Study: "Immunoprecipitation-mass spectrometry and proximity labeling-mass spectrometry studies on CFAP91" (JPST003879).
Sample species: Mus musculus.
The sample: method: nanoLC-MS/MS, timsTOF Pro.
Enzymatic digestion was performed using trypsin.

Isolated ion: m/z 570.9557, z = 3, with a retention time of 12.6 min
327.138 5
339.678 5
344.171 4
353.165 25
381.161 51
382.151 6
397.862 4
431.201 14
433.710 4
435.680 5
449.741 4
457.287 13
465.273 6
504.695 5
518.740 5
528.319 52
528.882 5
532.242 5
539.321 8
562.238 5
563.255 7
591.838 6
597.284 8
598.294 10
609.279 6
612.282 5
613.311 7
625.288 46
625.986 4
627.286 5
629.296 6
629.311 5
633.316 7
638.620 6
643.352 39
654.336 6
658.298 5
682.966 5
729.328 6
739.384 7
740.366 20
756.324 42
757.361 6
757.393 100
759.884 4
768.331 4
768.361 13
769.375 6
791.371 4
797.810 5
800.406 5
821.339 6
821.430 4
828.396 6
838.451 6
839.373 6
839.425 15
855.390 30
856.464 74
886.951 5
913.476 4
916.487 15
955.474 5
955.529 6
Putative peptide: (cam)-HWPFMVVNDAGRPK
Assignment confidence: 50%
Not ruled out: H(cam)WPFMVVNDAGRPK (20%)
Precursor neutral mass: 1709.845 Da
Identified fragments, assuming the first:
y7: 757.393
y8: 856.464
y5: 528.319
b2: 381.161
b4: 625.288
b5: 756.324
y6: 643.352
b6: 855.390
a2: 353.165
y7-17: 740.366
y8-17: 839.425
y4: 457.287
y7-18: 739.384
y8-18: 838.451
y9: 955.529